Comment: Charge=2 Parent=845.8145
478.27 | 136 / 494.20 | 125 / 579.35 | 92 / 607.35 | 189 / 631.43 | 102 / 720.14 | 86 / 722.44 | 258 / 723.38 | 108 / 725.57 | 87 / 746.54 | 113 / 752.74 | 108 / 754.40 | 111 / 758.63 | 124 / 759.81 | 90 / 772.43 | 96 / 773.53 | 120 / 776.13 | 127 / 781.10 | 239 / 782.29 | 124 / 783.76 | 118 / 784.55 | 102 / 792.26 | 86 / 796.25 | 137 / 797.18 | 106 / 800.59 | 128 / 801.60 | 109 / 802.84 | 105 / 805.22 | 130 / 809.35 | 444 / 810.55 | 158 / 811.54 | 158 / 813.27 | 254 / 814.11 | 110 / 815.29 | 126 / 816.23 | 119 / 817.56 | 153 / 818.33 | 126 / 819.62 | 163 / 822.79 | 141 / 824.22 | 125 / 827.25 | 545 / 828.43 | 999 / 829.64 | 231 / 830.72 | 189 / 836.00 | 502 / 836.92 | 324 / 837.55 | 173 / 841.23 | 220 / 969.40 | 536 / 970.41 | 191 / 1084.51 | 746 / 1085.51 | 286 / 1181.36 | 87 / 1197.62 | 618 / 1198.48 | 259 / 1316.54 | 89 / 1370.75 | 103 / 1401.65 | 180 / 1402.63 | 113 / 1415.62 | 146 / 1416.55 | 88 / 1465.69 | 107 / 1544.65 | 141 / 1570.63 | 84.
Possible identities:
1. C[Propionamide]DGFLDC[Carbamidomethyl]SDESDEK	0.90
Modified residues: propionamide on C1 and carbamidomethylation on C7
Calculated monoisotopic mass: 1689.6134 Da
Bonds covered: 8 of 13
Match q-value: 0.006
Protein match: Sortilin-related receptor (Sorl1, O88307)
Protein positions: 1534-1547
Protein's organism: Mus musculus
Order taken from the database: C1-D2, G3-F4, S8-E10, S11-D12
Ion assignments: 478.27 y(4), 494.20 b(4), 579.35 a(5), 607.35 y(5) or b(5), 722.44 y(6) or b(6), 809.35 y(7), 810.55 y(7) iso1, 969.40 y(8), 970.41 y(8) iso1, 1084.51 y(9), 1085.51 y(9) iso1, 1197.62 y(10), 1198.48 y(10) iso1, 1401.65 y(12), 1402.63 y(12) iso1, 1415.62 b(12), 1416.55 b(12) iso1, 1544.65 b(13)

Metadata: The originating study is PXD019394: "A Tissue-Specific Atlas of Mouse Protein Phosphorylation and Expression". Biological source: Mus musculus. Conditions of this sample: run type: fraction series; material: brain; extract: whole proteome, in-gel tryptic digest; fraction: 2. Digest: trypsin. Instrument used: LTQ Orbitrap. Fragmentation used: CID. MS2 resolution: low (0.5 m/z tolerance).